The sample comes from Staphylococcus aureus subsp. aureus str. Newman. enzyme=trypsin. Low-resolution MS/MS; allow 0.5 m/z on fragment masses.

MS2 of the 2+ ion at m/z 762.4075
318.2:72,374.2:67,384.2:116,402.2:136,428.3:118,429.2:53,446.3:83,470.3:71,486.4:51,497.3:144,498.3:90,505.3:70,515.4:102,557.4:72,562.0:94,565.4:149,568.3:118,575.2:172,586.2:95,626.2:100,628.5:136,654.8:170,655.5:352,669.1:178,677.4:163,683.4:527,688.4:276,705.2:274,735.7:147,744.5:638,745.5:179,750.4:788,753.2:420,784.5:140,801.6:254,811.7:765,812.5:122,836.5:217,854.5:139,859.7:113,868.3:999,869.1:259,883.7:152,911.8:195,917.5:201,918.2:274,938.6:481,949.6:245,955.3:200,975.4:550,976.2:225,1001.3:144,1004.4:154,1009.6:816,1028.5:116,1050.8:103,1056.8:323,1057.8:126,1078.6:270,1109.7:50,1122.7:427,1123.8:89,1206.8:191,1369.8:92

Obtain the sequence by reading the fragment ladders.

Precursor at m/z 762.4075 and 2+, hence neutral mass 1522.800 Da.

y ladder (C-terminus first), start = water + proton (19.018):
y2 318.2: +299.2 = a gap consistent with L/I + W
y3 446.3: +128.1 = K/Q
y5 688.4: +242.1 = a gap consistent with E + L/I, or K/Q + N
y6 801.6: +113.2 = L/I
y7 938.6: +137.0 = H
y8 1009.6: +71.0 = A
y9 1122.7: +113.1 = L/I
Difference between MH+ and the last y ion: 401.1 = a gap, not read here

b ions: N-terminus first, starting mass one proton (1.007):
b? 402.2: +401.2 = a gap, not read here
b? 515.4: +113.2 = L/I
b? 586.2: +70.8 = A
b? 836.5: +250.3 = a gap consistent with H + L/I, or S + Y
b? 949.6: +113.1 = L/I
b? 1078.6: +129.0 = E
b? 1206.8: +128.2 = K/Q
b? 1369.8: +163.0 = Y
From the end of the b ladder to the whole peptide (MH+, less water): 136.0 = a gap, not read here

What the steps support is (401.2 Da)LAHLLE(K/Q)Y(136.0 Da); they leave the rest open. L = Leu or Ile.

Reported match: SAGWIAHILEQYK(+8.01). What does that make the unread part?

401.2 = SAGW (calculated 401.170)
136.0 = K(+8.01) (calculated 136.109)
The whole peptide comes to 1522.802 Da, against 1522.800 measured.

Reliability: firm
Fragment annotation:
m/z 318.2: y2
m/z 374.2: a4
m/z 384.2: b4-18
m/z 402.2: b4
m/z 428.3: y3-18
m/z 446.3: y3
m/z 470.3: y7(2+)
m/z 497.3: b5-18
m/z 505.3: y8(2+)
m/z 515.4: b5
m/z 557.4: y4-18
m/z 562.0: y9(2+)
m/z 568.3: b6-18
m/z 586.2: b6
m/z 683.4: y11(2+)
m/z 688.4: y5
m/z 753.2: parent-18(2+)
m/z 801.6: y6
m/z 836.5: b8
m/z 938.6: y7
m/z 949.6: b9
m/z 1009.6: y8
m/z 1078.6: b10
m/z 1122.7: y9
m/z 1123.8: y9 M+1
m/z 1206.8: b11
m/z 1369.8: b12